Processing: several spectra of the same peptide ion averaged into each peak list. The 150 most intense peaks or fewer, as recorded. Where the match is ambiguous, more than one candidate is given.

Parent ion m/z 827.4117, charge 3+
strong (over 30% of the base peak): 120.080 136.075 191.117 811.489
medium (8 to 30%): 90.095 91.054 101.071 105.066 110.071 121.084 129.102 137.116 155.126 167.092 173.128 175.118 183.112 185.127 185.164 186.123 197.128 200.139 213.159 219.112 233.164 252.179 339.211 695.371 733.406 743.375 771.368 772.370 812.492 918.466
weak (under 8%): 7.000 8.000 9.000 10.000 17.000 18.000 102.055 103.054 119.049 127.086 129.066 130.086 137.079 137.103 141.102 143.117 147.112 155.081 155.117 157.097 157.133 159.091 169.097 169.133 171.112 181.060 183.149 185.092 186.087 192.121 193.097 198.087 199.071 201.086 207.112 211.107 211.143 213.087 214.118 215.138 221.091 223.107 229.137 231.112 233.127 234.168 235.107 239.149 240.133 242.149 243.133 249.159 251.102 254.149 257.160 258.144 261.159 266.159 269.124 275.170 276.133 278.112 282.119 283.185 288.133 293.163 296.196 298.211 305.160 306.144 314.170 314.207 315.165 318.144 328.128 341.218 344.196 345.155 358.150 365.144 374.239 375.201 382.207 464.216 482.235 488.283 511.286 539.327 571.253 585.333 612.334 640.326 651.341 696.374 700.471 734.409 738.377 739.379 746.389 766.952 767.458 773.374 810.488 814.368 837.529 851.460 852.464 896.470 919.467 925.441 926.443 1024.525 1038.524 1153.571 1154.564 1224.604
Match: AFSQFLNLANTAE[+57.0215]QYH[+57.0215]SISPK (tentative) / DDNLVVLHDHYLDRVTDVADR (doubtful)
Peak identities, assuming the first:
- 101.071: imm Q
- 110.071: imm H
- 120.080: imm F
- 121.084: imm F iso1
- 129.102: y1-H2O
- 130.086: y1-NH3
- 136.075: imm Y
- 137.079: imm Y iso1
- 147.112: y1
- 157.097: y3-H2O(2+)
- 191.117: a2
- 192.121: a2 iso1
- 219.112: b2
- 257.160: y5-H2O(2+)
- 266.159: y5(2+)
- 288.133: b3-H2O
- 306.144: b3
- 314.170: y3-NH3
- 341.218: int(LNL)
- 375.201: int(FLN)
- 482.235: int(H[+57.0215]SIS)
- 488.283: int(FLNL)
- 771.368: y13-H2O(2+)

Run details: The sample was taken from Escherichia coli. Fragmentation = HCD.